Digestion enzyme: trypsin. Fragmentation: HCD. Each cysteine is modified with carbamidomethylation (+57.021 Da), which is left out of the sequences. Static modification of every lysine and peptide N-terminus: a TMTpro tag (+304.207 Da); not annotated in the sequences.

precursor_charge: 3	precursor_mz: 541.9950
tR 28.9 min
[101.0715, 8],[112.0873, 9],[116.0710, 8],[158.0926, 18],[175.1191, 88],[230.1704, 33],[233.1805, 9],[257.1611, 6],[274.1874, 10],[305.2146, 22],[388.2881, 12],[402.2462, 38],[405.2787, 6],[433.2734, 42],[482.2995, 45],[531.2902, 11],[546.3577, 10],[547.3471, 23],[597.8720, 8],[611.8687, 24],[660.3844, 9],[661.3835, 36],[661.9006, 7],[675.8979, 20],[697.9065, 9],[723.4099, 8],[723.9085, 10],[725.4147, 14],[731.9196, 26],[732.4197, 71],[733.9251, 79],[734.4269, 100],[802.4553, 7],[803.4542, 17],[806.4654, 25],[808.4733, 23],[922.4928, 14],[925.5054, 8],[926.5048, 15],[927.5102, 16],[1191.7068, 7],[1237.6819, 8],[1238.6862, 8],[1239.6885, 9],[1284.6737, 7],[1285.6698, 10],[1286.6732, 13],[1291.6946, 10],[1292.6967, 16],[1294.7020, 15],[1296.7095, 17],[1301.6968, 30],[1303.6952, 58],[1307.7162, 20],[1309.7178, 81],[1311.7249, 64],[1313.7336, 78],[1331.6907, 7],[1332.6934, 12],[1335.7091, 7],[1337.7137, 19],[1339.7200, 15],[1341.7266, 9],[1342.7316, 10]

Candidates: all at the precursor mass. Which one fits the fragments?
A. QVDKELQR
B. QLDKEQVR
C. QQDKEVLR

Pick B, QLDKEQVR.

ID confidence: very strong, 99%
Peak identities: [(101.0715, "Q immonium"), (112.0873, "R-NH3 immonium"), (158.0926, "y1-NH3"), (175.1191, "y1"), (257.1611, "y2-NH3"), (274.1874, "y2"), (305.2146, "tag ion"), (402.2462, "y3"), (405.2787, "a1"), (433.2734, "b1"), (482.2995, "y5^2+"), (531.2902, "y4"), (546.3577, "b2"), (547.3471, "b4^2+"), (611.8687, "b5^2+"), (661.3835, "b3"), (675.8979, "b6^2+"), (1191.7068, "y7")]